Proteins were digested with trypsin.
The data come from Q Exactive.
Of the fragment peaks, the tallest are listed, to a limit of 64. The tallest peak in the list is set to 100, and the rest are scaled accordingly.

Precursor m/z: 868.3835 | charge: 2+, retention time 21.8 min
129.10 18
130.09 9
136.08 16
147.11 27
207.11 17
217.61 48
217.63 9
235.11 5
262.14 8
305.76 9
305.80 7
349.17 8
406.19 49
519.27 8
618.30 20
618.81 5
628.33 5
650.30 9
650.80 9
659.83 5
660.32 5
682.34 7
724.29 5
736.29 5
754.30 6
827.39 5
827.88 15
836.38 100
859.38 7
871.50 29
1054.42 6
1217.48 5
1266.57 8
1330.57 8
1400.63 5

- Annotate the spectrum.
  y1: 147.11
y2: 262.14
y3: 349.17
y4: 406.19
y5: 519.27
y6: 682.34
y11 2+: 650.30
b2: 235.11
b9: 1054.42
b10: 1217.48
b11: 1330.57
y1-H2O: 129.10
y1-NH3: 130.09
y11-CH4SO 2+: 618.30
b11-CH4SO: 1266.57
a2: 207.11
p-CH4SO 2+: 836.38
p-H2O 2+: 859.38
immonium Y: 136.08
y11 2+ 13C: 650.80

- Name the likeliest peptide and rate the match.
  AYSDM[+15.9949]REANYIGSDK, probability 99%

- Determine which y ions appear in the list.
  y1, y2, y3, y4, y5, y6 and y11.

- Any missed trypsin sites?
  Total missed: 1 (after R6).

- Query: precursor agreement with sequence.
  Theoretical m/z 868.3832; mass error +0.3 ppm.